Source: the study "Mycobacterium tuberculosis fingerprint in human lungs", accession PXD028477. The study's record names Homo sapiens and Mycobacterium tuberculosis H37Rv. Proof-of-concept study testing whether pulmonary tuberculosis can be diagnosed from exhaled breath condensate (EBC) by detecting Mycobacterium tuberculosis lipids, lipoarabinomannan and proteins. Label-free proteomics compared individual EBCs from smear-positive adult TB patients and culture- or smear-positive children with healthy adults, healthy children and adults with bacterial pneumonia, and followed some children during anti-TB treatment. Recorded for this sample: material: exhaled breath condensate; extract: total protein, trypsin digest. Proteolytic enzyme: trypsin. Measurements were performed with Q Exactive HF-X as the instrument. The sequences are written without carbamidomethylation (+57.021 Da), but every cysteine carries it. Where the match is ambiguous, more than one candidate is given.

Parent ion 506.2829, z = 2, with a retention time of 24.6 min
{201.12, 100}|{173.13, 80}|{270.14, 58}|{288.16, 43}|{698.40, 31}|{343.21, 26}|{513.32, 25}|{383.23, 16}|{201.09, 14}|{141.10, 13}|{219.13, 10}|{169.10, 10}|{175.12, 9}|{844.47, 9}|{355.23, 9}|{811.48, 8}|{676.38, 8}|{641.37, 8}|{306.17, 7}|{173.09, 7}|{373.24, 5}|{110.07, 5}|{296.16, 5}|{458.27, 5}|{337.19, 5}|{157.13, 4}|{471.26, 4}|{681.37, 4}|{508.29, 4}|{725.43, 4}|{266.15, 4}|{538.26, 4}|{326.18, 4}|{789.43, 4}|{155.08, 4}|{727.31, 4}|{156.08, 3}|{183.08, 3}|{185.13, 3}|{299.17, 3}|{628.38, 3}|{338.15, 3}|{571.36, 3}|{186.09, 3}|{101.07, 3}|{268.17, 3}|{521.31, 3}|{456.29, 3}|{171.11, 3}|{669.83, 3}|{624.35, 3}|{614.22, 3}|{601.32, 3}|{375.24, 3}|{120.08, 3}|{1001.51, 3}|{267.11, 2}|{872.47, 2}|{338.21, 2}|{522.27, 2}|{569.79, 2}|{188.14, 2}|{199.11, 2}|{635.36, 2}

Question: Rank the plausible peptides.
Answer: {"EALGQGIPAR": "high, 99%"}

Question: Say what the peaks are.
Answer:
* 101.07 = immonium Q
* 173.09 = a2
* 175.12 = y1
* 183.08 = b2-H2O
* 201.09 = b2
* 268.17 = int. GIP
* 296.16 = b3-H2O
* 299.17 = int. LGQ
* 326.18 = y3-NH3
* 343.21 = y3
* 456.29 = y4
* 513.32 = y5
* 538.26 = b6-H2O
* 624.35 = y6-NH3
* 641.37 = y6
* 681.37 = y7-NH3
* 698.40 = y7
* 811.48 = y8

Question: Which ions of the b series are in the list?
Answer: b2.

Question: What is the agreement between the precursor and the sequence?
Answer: Theoretical m/z = 506.2827, thus error = +0.3 ppm.